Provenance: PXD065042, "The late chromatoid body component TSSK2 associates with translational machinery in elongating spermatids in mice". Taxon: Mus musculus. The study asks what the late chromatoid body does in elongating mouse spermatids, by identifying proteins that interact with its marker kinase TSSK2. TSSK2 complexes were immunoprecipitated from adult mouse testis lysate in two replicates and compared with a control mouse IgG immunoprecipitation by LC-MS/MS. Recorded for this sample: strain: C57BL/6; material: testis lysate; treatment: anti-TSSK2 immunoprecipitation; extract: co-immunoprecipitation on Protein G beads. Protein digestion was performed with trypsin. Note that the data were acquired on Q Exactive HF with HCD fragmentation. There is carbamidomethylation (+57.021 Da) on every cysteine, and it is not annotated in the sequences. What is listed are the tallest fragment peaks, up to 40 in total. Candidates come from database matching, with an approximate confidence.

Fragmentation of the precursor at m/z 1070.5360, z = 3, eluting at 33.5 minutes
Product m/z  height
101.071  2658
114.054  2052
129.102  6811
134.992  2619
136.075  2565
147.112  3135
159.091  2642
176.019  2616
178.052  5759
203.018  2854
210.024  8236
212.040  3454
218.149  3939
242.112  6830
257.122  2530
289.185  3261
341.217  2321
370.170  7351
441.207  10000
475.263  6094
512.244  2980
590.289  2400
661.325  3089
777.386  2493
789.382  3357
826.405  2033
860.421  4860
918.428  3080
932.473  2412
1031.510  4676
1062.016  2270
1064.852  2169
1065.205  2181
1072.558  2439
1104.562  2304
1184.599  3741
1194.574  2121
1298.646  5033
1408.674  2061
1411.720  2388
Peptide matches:
- AQQAADK[Carbamyl]YLYVDKNFINNPLAQADWAAK (prob. 30%)
- AQQAADKYLYVDK[Carbamyl]NFINNPLAQADWAAK (prob. 5%)
- another sequence or form (prob. 65%)
Positional isomers that this scan does not fully resolve.
Measured neutral mass: 3208.586 Da
Ion assignments under the best match:
101.071: immonium Q
129.102: y1-H2O
136.075: immonium Y
147.112: y1
159.091: immonium W
218.149: y2
257.122: internal-QQ
289.185: y3
370.170: b7-NH3^2+
475.263: y4
590.289: y5
661.325: y6
789.382: y7
826.405: b14^2+
860.421: y8
1062.016: b18-NH3^2+
1064.852: precursor-NH3^3+
1184.599: y11
1298.646: y12
1411.720: y13